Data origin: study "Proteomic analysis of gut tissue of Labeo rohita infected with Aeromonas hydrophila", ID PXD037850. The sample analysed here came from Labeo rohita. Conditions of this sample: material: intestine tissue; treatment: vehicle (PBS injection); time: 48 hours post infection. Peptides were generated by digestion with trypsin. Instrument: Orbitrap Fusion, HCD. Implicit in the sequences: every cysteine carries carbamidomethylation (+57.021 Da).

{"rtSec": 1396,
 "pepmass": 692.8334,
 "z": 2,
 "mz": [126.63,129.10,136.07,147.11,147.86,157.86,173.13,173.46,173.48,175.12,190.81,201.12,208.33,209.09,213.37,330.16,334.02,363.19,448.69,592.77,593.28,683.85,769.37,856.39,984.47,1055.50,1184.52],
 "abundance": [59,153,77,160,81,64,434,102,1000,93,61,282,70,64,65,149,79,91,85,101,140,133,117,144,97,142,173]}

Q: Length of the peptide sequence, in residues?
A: 12 amino acid residues.

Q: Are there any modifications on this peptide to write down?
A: No, none to report.

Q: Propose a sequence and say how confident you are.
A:
- SLEAQSDKYSEK [99%]

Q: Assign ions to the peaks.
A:
a2 173.13
b2 201.12
y10 1184.52
y1 147.11
y1-H2O 129.10
b3 330.16
y7 856.39
y9 1055.50
y10^2+ isotope 593.28
y6 769.37
y10^2+ 592.77
y8 984.47
y3 363.19
immonium Y 136.07

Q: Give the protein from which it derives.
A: Ras-related protein SEC4 (ROHU_021686, A0A498N908), residues 183 to 194; number of other genes with the same peptide: 1.

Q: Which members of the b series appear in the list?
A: b2 and b3.